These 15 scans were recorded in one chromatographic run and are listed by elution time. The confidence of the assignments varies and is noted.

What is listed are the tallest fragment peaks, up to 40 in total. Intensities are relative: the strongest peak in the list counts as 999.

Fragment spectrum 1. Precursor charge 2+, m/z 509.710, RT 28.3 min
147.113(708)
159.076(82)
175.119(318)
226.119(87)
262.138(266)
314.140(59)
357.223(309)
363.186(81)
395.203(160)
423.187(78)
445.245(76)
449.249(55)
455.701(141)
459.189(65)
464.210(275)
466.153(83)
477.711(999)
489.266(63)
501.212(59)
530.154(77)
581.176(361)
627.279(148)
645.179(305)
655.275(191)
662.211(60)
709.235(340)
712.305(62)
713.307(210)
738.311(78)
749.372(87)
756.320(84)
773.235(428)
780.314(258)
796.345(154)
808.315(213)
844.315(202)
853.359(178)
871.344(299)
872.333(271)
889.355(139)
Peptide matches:
* TGM[Oxidation]SDDQVK with a sodium ion in place of a proton (+21.982 Da); the site is not settled (good)
Fragment ions:
147.113(708) = y1
159.076(82) = b2
175.119(318) = ?
226.119(87) = ?
262.138(266) = ?
314.140(59) = ?
357.223(309) = ?
363.186(81) = ?
395.203(160) = ?
423.187(78) = ?
445.245(76) = ?
449.249(55) = ?
455.701(141) = ?
459.189(65) = y8²⁺
464.210(275) = ?
466.153(83) = b5-CH4SO
477.711(999) = precursor-CH4SO²⁺
489.266(63) = y4
501.212(59) = ?
530.154(77) = b5
581.176(361) = ?
627.279(148) = ?
645.179(305) = b6
655.275(191) = ?
662.211(60) = ?
709.235(340) = b7-CH4SO
712.305(62) = ?
713.307(210) = y6
738.311(78) = ?
749.372(87) = ?
756.320(84) = ?
773.235(428) = b7
780.314(258) = ?
796.345(154) = y7-CH4SO
808.315(213) = ?
844.315(202) = ?
853.359(178) = ?
871.344(299) = ?
872.333(271) = ?
889.355(139) = ?

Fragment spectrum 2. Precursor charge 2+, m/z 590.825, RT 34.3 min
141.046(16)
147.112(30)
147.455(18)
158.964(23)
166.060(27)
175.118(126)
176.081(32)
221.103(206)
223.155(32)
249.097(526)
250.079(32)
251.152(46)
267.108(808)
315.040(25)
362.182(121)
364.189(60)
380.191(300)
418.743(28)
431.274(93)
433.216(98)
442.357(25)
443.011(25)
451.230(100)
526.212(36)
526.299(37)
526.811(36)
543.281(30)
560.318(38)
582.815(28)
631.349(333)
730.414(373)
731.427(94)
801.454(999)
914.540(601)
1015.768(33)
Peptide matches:
* EHIAVAEAK[Carbamidomethyl]R (fair)
Fragment ions:
141.046(16) = ?
147.112(30) = ?
147.455(18) = ?
158.964(23) = ?
166.060(27) = ?
175.118(126) = y1
176.081(32) = ?
221.103(206) = ?
223.155(32) = internal-HI-CO
249.097(526) = b2-H2O
250.079(32) = ?
251.152(46) = internal-HI
267.108(808) = b2
315.040(25) = ?
362.182(121) = b3-H2O
364.189(60) = ?
380.191(300) = b3
418.743(28) = ?
431.274(93) = y3
433.216(98) = b4-H2O
442.357(25) = ?
443.011(25) = ?
451.230(100) = b4
526.212(36) = ?
526.299(37) = y9²⁺
526.811(36) = ?
543.281(30) = y4-NH3
560.318(38) = y4
582.815(28) = ?
631.349(333) = y5
730.414(373) = y6
731.427(94) = ?
801.454(999) = y7
914.540(601) = y8
1015.768(33) = ?

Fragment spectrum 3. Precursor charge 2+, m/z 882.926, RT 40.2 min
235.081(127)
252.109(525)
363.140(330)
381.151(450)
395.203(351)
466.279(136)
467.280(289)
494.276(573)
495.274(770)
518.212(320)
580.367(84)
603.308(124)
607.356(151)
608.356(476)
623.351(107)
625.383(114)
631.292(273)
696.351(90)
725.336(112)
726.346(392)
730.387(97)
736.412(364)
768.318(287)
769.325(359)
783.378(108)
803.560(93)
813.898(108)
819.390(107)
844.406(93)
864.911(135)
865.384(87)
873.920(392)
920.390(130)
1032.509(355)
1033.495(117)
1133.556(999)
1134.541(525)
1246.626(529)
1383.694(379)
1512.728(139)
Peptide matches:
* HNEHLTSTNNELQAR picked at isotope +1 (firm)
Modified residues: none | Formula: C71H114N26O27 | Calculated mass: 1762.8347 Da | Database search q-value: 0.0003
Fragment ions:
235.081(127) = b2-NH3
252.109(525) = b2
363.140(330) = b3-H2O
381.151(450) = b3
395.203(351) = ?
466.279(136) = ?
467.280(289) = ?
494.276(573) = ?
495.274(770) = ?
518.212(320) = b4
580.367(84) = ?
603.308(124) = ?
607.356(151) = ?
608.356(476) = ?
623.351(107) = ?
625.383(114) = ?
631.292(273) = b5
696.351(90) = ?
725.336(112) = ?
726.346(392) = ?
730.387(97) = y6
736.412(364) = ?
768.318(287) = ?
769.325(359) = ?
783.378(108) = ?
803.560(93) = ?
813.898(108) = y14²⁺
819.390(107) = b7
844.406(93) = ?
864.911(135) = ?
865.384(87) = ?
873.920(392) = precursor-NH3²⁺
920.390(130) = ?
1032.509(355) = y9
1033.495(117) = ?
1133.556(999) = y10
1134.541(525) = ?
1246.626(529) = y11
1383.694(379) = y12
1512.728(139) = y13

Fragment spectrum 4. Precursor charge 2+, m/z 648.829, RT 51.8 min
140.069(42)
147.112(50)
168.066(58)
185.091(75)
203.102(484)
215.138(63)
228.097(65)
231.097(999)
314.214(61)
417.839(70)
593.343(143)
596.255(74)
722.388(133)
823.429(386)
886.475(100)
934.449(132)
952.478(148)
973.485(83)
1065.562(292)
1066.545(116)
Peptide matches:
* ETELTTNTMKK picked at isotope +1 (tentative)
Fragment ions:
140.069(42) = ?
147.112(50) = y1
168.066(58) = ?
185.091(75) = ?
203.102(484) = a2
215.138(63) = internal-LT
228.097(65) = ?
231.097(999) = b2
314.214(61) = ?
417.839(70) = ?
593.343(143) = ?
596.255(74) = ?
722.388(133) = y6
823.429(386) = y7
886.475(100) = ?
934.449(132) = ?
952.478(148) = ?
973.485(83) = ?
1065.562(292) = y9
1066.545(116) = ?

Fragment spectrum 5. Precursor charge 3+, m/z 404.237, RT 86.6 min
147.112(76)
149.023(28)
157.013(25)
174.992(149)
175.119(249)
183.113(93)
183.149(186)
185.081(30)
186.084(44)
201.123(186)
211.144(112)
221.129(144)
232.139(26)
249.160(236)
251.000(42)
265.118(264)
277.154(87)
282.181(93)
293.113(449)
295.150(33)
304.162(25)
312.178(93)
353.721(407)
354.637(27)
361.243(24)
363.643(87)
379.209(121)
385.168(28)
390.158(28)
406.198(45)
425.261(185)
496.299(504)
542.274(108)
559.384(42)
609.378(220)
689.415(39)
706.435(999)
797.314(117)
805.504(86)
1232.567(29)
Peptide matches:
* IYEVPLALHR (firm)
Modified residues: none | Formula: C57H91N15O14 | Calculated mass: 1209.6870 Da | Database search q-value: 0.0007
Fragment ions:
147.112(76) = ?
149.023(28) = ?
157.013(25) = ?
174.992(149) = ?
175.119(249) = y1
183.113(93) = ?
183.149(186) = internal-PL-CO
185.081(30) = ?
186.084(44) = ?
201.123(186) = ?
211.144(112) = internal-PL
221.129(144) = ?
232.139(26) = ?
249.160(236) = a2
251.000(42) = ?
265.118(264) = internal-YE-CO
277.154(87) = b2
282.181(93) = internal-PLA
293.113(449) = internal-YE
295.150(33) = y2-NH3
304.162(25) = ?
312.178(93) = y2
353.721(407) = y6²⁺
354.637(27) = ?
361.243(24) = ?
363.643(87) = ?
379.209(121) = ?
385.168(28) = ?
390.158(28) = ?
406.198(45) = b3
425.261(185) = y3
496.299(504) = y4
542.274(108) = ?
559.384(42) = ?
609.378(220) = y5
689.415(39) = y6-NH3
706.435(999) = y6
797.314(117) = ?
805.504(86) = y7
1232.567(29) = ?

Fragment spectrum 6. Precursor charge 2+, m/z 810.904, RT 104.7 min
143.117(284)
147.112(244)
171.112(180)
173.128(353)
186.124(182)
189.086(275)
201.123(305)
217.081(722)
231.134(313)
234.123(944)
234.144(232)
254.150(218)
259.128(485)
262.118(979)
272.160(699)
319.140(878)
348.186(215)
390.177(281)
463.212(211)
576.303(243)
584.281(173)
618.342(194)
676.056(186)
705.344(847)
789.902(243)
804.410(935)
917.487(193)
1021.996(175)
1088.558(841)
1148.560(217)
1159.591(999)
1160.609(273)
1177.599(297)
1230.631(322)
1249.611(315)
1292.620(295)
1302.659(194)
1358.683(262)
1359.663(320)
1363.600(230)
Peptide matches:
* NFGAAAGNLVELDGSGK picked at isotope +1 (firm)
Modified residues: none | Formula: C69H110N20O25 | Calculated mass: 1618.7951 Da | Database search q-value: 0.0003
Fragment ions:
143.117(284) = ?
147.112(244) = y1
171.112(180) = ?
173.128(353) = ?
186.124(182) = y2-H2O
189.086(275) = ?
201.123(305) = ?
217.081(722) = ?
231.134(313) = ?
234.123(944) = a2
234.144(232) = ?
254.150(218) = ?
259.128(485) = ?
262.118(979) = b2
272.160(699) = ?
319.140(878) = b3
348.186(215) = y4
390.177(281) = b4
463.212(211) = y5
576.303(243) = y6
584.281(173) = ?
618.342(194) = ?
676.056(186) = ?
705.344(847) = y7
789.902(243) = ?
804.410(935) = y8
917.487(193) = y9
1021.996(175) = ?
1088.558(841) = y11
1148.560(217) = ?
1159.591(999) = y12
1160.609(273) = ?
1177.599(297) = ?
1230.631(322) = y13
1249.611(315) = ?
1292.620(295) = ?
1302.659(194) = ?
1358.683(262) = y15
1359.663(320) = ?
1363.600(230) = ?

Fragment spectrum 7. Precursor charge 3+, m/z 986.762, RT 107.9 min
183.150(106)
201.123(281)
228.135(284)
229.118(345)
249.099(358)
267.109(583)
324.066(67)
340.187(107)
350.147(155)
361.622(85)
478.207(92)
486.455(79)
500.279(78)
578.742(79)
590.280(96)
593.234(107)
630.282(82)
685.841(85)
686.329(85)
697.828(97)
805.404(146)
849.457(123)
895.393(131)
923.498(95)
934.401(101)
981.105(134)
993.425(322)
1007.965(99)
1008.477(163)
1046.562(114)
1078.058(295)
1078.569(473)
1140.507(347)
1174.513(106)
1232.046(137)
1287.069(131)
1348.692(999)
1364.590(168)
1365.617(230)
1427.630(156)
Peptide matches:
* EHTQDFADFQ[Deamidated]VQFSHFGSTNSEENR (speculative)
* EHTQDFADFQVQ[Deamidated]FSHFGSTNSEENR (speculative)
* EHTQDFADFQVQFSHFGSTNSEENR picked at isotope +1 (speculative)
Fragment ions, assuming the first:
183.150(106) = ?
201.123(281) = ?
228.135(284) = ?
229.118(345) = ?
249.099(358) = b2-H2O
267.109(583) = b2
324.066(67) = ?
340.187(107) = ?
350.147(155) = b3-H2O
361.622(85) = ?
478.207(92) = b4-H2O
486.455(79) = ?
500.279(78) = ?
578.742(79) = ?
590.280(96) = ?
593.234(107) = b5-H2O
630.282(82) = y11-H2O²⁺
685.841(85) = ?
686.329(85) = ?
697.828(97) = ?
805.404(146) = ?
849.457(123) = ?
895.393(131) = ?
923.498(95) = ?
934.401(101) = y16²⁺
981.105(134) = ?
993.425(322) = y9
1007.965(99) = y17²⁺
1008.477(163) = ?
1046.562(114) = ?
1078.058(295) = ?
1078.569(473) = ?
1140.507(347) = y10
1174.513(106) = y20²⁺
1232.046(137) = y21²⁺
1287.069(131) = y22-H2O²⁺
1348.692(999) = ?
1364.590(168) = y12
1365.617(230) = ?
1427.630(156) = ?

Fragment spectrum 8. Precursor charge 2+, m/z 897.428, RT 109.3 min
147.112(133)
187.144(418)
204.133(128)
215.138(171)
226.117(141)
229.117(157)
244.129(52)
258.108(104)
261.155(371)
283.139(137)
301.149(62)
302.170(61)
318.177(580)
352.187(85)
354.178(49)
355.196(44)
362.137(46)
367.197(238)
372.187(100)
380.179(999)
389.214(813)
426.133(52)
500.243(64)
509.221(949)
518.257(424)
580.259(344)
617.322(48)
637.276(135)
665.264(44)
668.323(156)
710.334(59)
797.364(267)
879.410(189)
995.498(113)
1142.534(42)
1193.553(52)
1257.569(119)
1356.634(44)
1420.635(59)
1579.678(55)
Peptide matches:
* TISAYDM[Oxidation]VVSDDIYGK picked at isotope +1 (good)
Modified residues: oxidation on M7 | Formula: C78H121N17O29S | Calculated mass: 1791.8237 Da | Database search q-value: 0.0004
Fragment ions:
147.112(133) = y1
187.144(418) = a2
204.133(128) = y2
215.138(171) = b2
226.117(141) = ?
229.117(157) = ?
244.129(52) = ?
258.108(104) = ?
261.155(371) = ?
283.139(137) = ?
301.149(62) = ?
302.170(61) = b3
318.177(580) = ?
352.187(85) = ?
354.178(49) = ?
355.196(44) = b4-H2O
362.137(46) = internal-DM[Oxidation]V
367.197(238) = y3
372.187(100) = ?
380.179(999) = ?
389.214(813) = ?
426.133(52) = internal-YDM[Oxidation]
500.243(64) = ?
509.221(949) = ?
518.257(424) = b5-H2O
580.259(344) = ?
617.322(48) = ?
637.276(135) = ?
665.264(44) = ?
668.323(156) = ?
710.334(59) = y6
797.364(267) = y7
879.410(189) = y8-NH3
995.498(113) = y9
1142.534(42) = y10
1193.553(52) = ?
1257.569(119) = y11
1356.634(44) = y12-CH4SO
1420.635(59) = y12
1579.678(55) = ?

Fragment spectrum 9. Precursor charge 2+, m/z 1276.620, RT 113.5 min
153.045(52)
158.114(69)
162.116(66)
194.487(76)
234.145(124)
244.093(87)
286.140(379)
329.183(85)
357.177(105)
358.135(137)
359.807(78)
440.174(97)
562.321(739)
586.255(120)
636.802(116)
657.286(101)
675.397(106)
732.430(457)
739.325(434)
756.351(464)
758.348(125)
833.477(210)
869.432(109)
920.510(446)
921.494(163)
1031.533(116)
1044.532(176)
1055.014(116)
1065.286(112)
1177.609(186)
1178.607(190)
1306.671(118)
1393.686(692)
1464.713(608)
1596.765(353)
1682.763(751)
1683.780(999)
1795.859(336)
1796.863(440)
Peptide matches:
* VADLNNEISMASEEQSTGISQISK picked at isotope +1 (firm)
Modified residues: none | Formula: C104H175N29O43S | Calculated mass: 2550.2119 Da | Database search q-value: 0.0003
Fragment ions:
153.045(52) = ?
158.114(69) = ?
162.116(66) = ?
194.487(76) = ?
234.145(124) = y2
244.093(87) = internal-NE
286.140(379) = b3
329.183(85) = internal-ISQ
357.177(105) = internal-NEI
358.135(137) = internal-NNE
359.807(78) = ?
440.174(97) = ?
562.321(739) = y5
586.255(120) = ?
636.802(116) = ?
657.286(101) = ?
675.397(106) = y6
732.430(457) = y7
739.325(434) = b7-NH3
756.351(464) = b7
758.348(125) = ?
833.477(210) = y8
869.432(109) = b8
920.510(446) = y9
921.494(163) = ?
1031.533(116) = y10-NH3
1044.532(176) = ?
1055.014(116) = ?
1065.286(112) = ?
1177.609(186) = y11
1178.607(190) = y11 isotope
1306.671(118) = y12
1393.686(692) = y13
1464.713(608) = y14
1596.765(353) = ?
1682.763(751) = y16
1683.780(999) = y16 isotope
1795.859(336) = y17
1796.863(440) = y17 isotope

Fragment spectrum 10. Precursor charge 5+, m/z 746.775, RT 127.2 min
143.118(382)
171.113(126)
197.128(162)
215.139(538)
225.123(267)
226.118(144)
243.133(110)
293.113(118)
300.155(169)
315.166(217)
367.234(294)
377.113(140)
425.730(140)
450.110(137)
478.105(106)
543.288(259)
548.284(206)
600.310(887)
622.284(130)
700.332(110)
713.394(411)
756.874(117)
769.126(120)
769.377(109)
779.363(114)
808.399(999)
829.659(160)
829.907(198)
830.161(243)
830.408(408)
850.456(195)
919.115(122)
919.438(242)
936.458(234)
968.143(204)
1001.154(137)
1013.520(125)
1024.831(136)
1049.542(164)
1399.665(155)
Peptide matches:
* ELGIGSVAVFSDADRDSLHVFLADEAYHIGPSPSR picked at isotope +2 (good)
Modified residues: none | Formula: C165H251N45O54 | Calculated mass: 3726.8278 Da | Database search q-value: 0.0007
Fragment ions:
143.118(382) = internal-LG-CO
171.113(126) = internal-LG
197.128(162) = ?
215.139(538) = a2
225.123(267) = b2-H2O
226.118(144) = ?
243.133(110) = b2
293.113(118) = ?
300.155(169) = b3
315.166(217) = internal-GIGS
367.234(294) = ?
377.113(140) = ?
425.730(140) = y8²⁺
450.110(137) = ?
478.105(106) = ?
543.288(259) = y5
548.284(206) = ?
600.310(887) = y6
622.284(130) = ?
700.332(110) = y13²⁺
713.394(411) = y7
756.874(117) = y14²⁺
769.126(120) = ?
769.377(109) = ?
779.363(114) = ?
808.399(999) = ?
829.659(160) = ?
829.907(198) = ?
830.161(243) = ?
830.408(408) = y15²⁺
850.456(195) = y8
919.115(122) = y25³⁺
919.438(242) = ?
936.458(234) = ?
968.143(204) = ?
1001.154(137) = y27³⁺
1013.520(125) = y9
1024.831(136) = y28³⁺
1049.542(164) = ?
1399.665(155) = y13

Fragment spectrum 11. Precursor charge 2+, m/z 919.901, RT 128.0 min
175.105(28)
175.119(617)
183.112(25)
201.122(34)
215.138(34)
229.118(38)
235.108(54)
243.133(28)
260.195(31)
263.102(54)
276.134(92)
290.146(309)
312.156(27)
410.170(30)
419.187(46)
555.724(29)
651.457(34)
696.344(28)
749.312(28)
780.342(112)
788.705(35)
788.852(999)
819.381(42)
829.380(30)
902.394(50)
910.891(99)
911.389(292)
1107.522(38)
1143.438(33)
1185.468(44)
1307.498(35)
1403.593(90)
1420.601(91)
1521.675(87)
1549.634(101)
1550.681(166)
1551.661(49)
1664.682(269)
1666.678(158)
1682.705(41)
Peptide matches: no peptide assigned

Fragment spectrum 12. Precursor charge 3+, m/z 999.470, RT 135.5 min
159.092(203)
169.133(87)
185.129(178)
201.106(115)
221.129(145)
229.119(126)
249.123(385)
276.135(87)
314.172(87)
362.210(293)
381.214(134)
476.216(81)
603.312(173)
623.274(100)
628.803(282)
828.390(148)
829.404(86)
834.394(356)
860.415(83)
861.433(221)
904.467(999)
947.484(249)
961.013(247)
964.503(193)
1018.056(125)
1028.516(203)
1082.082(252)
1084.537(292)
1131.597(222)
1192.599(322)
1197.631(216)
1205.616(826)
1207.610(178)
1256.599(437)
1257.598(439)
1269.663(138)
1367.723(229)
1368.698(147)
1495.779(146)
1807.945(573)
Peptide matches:
* QSTWYMGLGTDIDTGLPMSLSM[Oxidation]NVYAK picked at isotope +1 (tentative)
Fragment ions:
159.092(203) = W immonium
169.133(87) = ?
185.129(178) = ?
201.106(115) = ?
221.129(145) = ?
229.119(126) = ?
249.123(385) = ?
276.135(87) = ?
314.172(87) = ?
362.210(293) = ?
381.214(134) = y3
476.216(81) = ?
603.312(173) = ?
623.274(100) = ?
628.803(282) = y11²⁺
828.390(148) = y7
829.404(86) = ?
834.394(356) = ?
860.415(83) = ?
861.433(221) = ?
904.467(999) = ?
947.484(249) = ?
961.013(247) = ?
964.503(193) = y9-CH4SO
1018.056(125) = ?
1028.516(203) = ?
1082.082(252) = ?
1084.537(292) = ?
1131.597(222) = ?
1192.599(322) = y11-CH4SO
1197.631(216) = ?
1205.616(826) = ?
1207.610(178) = ?
1256.599(437) = y11
1257.598(439) = y11 isotope
1269.663(138) = ?
1367.723(229) = ?
1368.698(147) = ?
1495.779(146) = ?
1807.945(573) = ?

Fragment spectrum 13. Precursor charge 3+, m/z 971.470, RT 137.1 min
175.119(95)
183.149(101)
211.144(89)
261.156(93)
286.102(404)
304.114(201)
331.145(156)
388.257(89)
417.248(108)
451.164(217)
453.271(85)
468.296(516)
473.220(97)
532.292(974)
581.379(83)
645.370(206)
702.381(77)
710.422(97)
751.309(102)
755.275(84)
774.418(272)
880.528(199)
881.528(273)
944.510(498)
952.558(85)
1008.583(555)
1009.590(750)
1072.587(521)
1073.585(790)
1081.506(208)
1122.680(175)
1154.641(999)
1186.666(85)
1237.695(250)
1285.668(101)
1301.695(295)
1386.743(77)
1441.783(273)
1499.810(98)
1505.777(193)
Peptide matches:
* AMQAAYGMEAQC[Carbamidomethyl]VLTMPILEGIDGVNK picked at isotope +2 (good)
Modified residues: carbamidomethylation on C12 | Formula: C124H204N32O40S4 | Calculated mass: 2909.3795 Da | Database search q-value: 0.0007
Fragment ions:
175.119(95) = ?
183.149(101) = ?
211.144(89) = ?
261.156(93) = y2
286.102(404) = ?
304.114(201) = ?
331.145(156) = b3
388.257(89) = ?
417.248(108) = y4
451.164(217) = ?
453.271(85) = internal-PILE
468.296(516) = ?
473.220(97) = b5
532.292(974) = ?
581.379(83) = ?
645.370(206) = ?
702.381(77) = y7
710.422(97) = ?
751.309(102) = ?
755.275(84) = ?
774.418(272) = ?
880.528(199) = ?
881.528(273) = ?
944.510(498) = y9
952.558(85) = ?
1008.583(555) = ?
1009.590(750) = ?
1072.587(521) = ?
1073.585(790) = ?
1081.506(208) = ?
1122.680(175) = ?
1154.641(999) = y11
1186.666(85) = ?
1237.695(250) = ?
1285.668(101) = y12
1301.695(295) = ?
1386.743(77) = y13
1441.783(273) = ?
1499.810(98) = y14
1505.777(193) = ?

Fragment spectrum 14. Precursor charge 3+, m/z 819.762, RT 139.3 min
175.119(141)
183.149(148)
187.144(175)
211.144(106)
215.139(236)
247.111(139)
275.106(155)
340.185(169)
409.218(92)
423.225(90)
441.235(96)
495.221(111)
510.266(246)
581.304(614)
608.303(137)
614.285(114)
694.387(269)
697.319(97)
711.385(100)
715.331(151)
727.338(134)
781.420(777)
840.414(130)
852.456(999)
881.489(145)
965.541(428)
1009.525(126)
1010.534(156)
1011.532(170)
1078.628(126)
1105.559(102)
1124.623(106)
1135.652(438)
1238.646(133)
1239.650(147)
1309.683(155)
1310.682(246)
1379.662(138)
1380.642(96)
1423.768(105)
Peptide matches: unidentified

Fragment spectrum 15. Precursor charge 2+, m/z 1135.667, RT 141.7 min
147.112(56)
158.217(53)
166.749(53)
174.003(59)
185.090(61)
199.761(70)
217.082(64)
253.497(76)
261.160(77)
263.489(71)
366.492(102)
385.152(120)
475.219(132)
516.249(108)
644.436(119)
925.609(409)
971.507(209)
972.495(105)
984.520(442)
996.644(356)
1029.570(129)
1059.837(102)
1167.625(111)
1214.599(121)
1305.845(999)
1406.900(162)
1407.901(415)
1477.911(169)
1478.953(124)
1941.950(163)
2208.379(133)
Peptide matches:
* WSELYLATPVIAPIAGTLILK picked at isotope +1 (good)
Modified residues: none | Formula: C110H177N23O28 | Calculated mass: 2268.3133 Da | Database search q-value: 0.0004
Fragment ions:
147.112(56) = y1
158.217(53) = ?
166.749(53) = ?
174.003(59) = ?
185.090(61) = ?
199.761(70) = ?
217.082(64) = internal-SE
253.497(76) = ?
261.160(77) = ?
263.489(71) = ?
366.492(102) = ?
385.152(120) = b3-H2O
475.219(132) = ?
516.249(108) = b4
644.436(119) = y6
925.609(409) = y9
971.507(209) = ?
972.495(105) = ?
984.520(442) = ?
996.644(356) = y10
1029.570(129) = ?
1059.837(102) = ?
1167.625(111) = ?
1214.599(121) = ?
1305.845(999) = y13
1406.900(162) = y14
1407.901(415) = y14 isotope
1477.911(169) = y15
1478.953(124) = ?
1941.950(163) = ?
2208.379(133) = ?

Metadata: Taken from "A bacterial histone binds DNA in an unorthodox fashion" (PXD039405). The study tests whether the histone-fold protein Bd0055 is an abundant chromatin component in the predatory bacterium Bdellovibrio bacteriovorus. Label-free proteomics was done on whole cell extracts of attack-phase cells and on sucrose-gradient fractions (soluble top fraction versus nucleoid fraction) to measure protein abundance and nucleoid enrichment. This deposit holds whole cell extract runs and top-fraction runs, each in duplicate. Sample details: organism: Bdellovibrio bacteriovorus; material: cells; extract: whole cell extract; method: Q Exactive, HCD, 120 min gradient. Protein digestion was performed with trypsin. How were the ions fragmented? By HCD.